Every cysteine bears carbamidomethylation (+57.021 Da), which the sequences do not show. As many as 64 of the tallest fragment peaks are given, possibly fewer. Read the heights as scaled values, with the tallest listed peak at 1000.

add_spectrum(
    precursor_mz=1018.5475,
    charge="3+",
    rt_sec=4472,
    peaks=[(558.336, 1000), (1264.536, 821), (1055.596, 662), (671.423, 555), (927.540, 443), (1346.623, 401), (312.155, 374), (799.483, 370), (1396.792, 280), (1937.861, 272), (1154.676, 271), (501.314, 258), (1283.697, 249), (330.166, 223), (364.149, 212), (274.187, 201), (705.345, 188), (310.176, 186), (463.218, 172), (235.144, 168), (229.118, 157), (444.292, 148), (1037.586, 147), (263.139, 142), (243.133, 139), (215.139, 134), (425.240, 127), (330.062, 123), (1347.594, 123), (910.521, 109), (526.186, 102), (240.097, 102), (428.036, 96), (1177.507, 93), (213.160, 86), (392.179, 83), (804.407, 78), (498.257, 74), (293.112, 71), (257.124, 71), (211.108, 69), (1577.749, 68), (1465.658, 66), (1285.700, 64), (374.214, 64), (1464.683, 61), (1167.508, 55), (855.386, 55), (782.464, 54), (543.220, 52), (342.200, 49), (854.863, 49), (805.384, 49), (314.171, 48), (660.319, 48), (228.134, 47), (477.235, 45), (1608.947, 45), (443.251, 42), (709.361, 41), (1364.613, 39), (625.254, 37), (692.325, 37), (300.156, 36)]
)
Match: VYEALEVQNGNEVLVLEVQQQLGGGIVR 99%
Theoretical neutral mass: 3052.6193 Da
Share of listed intensity explained: 64%
Order not shown by the fragments: V1-Y2, L5-E6, Q8-E12, L14-V15, G25-I26, V27-R28
Labelled peaks: 211.108: internal-EV-H2O, 213.160: internal-VL, 215.139: internal-LE-CO, 228.134: internal-VQ, 229.118: internal-EV, 235.144: a2, 243.133: internal-LE, 257.124: internal-QQ, 263.139: b2, 274.187: y2, 293.112: internal-YE, 314.171: internal-EAL, 342.200: internal-LEV, 364.149: internal-YEA, 392.179: b3, 444.292: y4, 463.218: b4, 477.235: internal-YEAL, 501.314: y5, 558.336: y6, 671.423: y7, 705.345: b6, 799.483: y8, 804.407: b7, 927.540: y9, 1055.596: y10, 1154.676: y11, 1283.697: y12, 1346.623: b12, 1396.792: y13, 1608.947: y15

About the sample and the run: Proteins were subjected to digestion with trypsin.